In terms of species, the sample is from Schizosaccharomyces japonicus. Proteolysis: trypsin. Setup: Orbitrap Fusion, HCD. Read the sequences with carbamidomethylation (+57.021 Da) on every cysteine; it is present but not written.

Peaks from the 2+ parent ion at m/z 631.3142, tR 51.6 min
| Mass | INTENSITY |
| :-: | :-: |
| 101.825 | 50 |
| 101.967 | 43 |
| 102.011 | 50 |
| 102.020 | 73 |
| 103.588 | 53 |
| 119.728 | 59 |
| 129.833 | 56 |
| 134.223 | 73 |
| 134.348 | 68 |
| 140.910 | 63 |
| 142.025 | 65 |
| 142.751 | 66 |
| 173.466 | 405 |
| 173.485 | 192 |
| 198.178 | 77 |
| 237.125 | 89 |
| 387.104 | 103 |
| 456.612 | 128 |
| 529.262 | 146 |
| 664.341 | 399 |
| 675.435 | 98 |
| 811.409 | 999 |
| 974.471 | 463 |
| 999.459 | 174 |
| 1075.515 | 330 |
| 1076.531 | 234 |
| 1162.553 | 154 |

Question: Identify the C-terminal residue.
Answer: The residue is arginine (R).

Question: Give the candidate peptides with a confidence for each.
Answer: VSTYFNDIFR (secure, 99%)

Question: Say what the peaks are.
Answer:
  811.409 y(6)
  974.471 y(7)
  664.341 y(5)
  1075.515 y(8)
  1162.553 y(9)
  529.262 y(8)-H2O²⁺